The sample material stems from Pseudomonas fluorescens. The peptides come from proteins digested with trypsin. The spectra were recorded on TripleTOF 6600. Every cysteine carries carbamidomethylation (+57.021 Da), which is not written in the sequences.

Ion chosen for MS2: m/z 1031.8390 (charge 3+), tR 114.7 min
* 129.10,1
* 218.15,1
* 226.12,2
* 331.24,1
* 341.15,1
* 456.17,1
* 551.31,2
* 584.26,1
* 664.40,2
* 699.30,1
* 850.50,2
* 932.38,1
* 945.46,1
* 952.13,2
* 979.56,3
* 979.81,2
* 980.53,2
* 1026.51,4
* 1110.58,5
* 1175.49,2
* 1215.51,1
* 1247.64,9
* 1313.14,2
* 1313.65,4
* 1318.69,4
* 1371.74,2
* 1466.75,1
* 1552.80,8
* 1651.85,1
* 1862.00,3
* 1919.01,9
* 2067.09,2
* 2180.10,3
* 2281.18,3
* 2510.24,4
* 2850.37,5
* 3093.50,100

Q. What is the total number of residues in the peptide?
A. The peptide is 29 residues long.

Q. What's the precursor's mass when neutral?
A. It comes to 3092.495 Da, via (m/z − 1.00728) × 3.

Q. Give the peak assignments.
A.
218.15,y2
331.24,y3
551.31,y5
664.40,y6
850.50,y8
979.56,y9
1110.58,y10
1247.64,y11
1318.69,y12
1552.80,y14
1651.85,y15
1862.00,y17
1919.01,y18
2180.10,y20
2281.18,y21
2510.24,y23
1313.14,y24²⁺
2850.37,y26
979.81,y27³⁺
584.26,b6
699.30,b7
1175.49,b11
226.12,b3-H2O
1215.51,b12-NH3
129.10,a2
3093.50,parent
456.17,int(PQDD)
1313.65,y24²⁺+i

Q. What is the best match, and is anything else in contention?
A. VGSPQDDNTNFGPLVSFAHMESVLGYIAK [0.99]